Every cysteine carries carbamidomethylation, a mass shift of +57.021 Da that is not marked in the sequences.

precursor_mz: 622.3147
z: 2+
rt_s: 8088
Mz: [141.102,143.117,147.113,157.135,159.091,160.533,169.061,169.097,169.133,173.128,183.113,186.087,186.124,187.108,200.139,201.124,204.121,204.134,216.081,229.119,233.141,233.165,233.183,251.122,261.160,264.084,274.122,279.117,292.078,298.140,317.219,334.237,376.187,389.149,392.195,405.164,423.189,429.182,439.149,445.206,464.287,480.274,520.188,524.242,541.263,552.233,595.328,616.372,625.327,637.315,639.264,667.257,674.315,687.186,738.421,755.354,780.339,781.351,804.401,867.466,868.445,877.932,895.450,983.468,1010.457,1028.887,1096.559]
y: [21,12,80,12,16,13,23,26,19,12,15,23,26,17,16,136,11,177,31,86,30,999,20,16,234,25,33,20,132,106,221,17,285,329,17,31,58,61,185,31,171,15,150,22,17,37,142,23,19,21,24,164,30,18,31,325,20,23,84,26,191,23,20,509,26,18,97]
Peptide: FLDICMFLGK
Conf.: 0.99
Modifications: only the fixed ones
Monoisotopic mass: 1242.6141 Da
Precursor mass error: +0.6 ppm
Explained intensity: 80%
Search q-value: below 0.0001
Measured neutral mass: 1242.615 Da
Stretches of unproven order: none
Matched peaks:
- y1 +K, 147.113
- y2 +G, 204.134
- y3 +L, 317.219
- y4 +F, 464.287
- y5 +M, 595.328
- y6 +C, 755.354
- y7 +I, 868.445
- y8 +D, 983.468
- y9 +L, 1096.559
- b2 +FL, 261.160
- b3 +D, 376.187
- b6 +ICM, 780.339
- y2-H2O, 186.124
- y2-NH3, 187.108
- a2, 233.165
- int(LD-CO), 201.124
- int(LD), 229.119
- int(MF-CO), 251.122
- int(CM-CO), 264.084
- int(IC), 274.122
- int(MF), 279.117
- int(CM), 292.078
- int(DIC), 389.149
- int(ICM), 405.164
- int(CMF), 439.149
- int(DICM), 520.188
- int(ICMF), 552.233

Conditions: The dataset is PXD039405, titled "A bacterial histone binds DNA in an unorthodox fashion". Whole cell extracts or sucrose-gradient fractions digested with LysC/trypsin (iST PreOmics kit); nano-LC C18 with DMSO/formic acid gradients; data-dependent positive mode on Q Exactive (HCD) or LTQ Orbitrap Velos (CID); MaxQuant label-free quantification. Conditions of this sample: organism: Bdellovibrio bacteriovorus; material: cells; extract: whole cell extract; method: Q Exactive, HCD, 120 min gradient. The proteins had been digested by trypsin. Fragmented by HCD.